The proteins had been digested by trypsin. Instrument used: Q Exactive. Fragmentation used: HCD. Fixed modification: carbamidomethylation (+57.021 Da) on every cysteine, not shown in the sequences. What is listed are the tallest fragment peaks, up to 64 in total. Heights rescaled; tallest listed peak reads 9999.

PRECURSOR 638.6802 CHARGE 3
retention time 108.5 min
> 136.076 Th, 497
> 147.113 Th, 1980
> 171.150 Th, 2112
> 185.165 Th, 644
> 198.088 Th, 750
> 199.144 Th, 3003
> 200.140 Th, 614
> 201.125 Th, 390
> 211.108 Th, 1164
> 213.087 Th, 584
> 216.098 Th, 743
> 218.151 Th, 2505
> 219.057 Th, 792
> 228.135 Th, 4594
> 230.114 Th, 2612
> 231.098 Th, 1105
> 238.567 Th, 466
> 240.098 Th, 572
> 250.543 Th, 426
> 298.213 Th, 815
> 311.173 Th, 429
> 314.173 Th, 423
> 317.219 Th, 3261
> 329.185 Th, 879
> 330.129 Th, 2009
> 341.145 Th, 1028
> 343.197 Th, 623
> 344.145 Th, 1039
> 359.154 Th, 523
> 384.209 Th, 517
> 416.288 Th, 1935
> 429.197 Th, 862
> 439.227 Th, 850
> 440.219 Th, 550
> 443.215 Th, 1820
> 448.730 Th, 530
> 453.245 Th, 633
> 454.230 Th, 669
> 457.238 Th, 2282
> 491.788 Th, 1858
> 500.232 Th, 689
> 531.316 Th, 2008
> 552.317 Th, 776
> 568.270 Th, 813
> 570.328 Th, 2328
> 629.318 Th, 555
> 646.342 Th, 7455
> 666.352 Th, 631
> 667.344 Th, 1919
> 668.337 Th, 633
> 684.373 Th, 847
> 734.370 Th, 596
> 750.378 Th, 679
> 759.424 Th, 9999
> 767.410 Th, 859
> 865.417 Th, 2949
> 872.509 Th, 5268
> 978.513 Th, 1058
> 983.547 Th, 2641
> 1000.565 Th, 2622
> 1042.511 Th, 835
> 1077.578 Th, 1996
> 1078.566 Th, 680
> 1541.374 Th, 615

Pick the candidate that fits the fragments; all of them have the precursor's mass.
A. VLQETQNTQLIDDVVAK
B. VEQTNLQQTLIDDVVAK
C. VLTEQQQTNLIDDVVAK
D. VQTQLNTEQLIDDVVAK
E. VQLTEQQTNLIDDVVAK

Result: D, VQTQLNTEQLIDDVVAK.

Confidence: 99%
Fragment annotation:
147.113	y1
171.150	internal-VV-CO
198.088	internal-NT-H2O
199.144	internal-VV
200.140	a2
201.125	y2-NH3
211.108	b2-NH3
213.087	internal-TE-H2O
216.098	internal-NT
218.151	y2
228.135	b2
230.114	internal-QT
231.098	internal-TE
311.173	b3-H2O
314.173	internal-DVV
317.219	y3
329.185	b3
330.129	internal-DDV
341.145	internal-TEQ-H2O
343.197	internal-TQL
344.145	internal-IDD
359.154	internal-TEQ
416.288	y4
429.197	internal-DDVV
439.227	b4-H2O
440.219	b4-NH3
443.215	internal-IDDV
457.238	b4
491.788	y9-H2O^2
531.316	y5
552.317	b5-H2O
570.328	b5
629.318	y6-NH3
646.342	y6
666.352	b6-H2O
667.344	b6-NH3
684.373	b6
759.424	y7
767.410	b7-H2O
872.509	y8
983.547	y9-NH3
1000.565	y9
1042.511	b9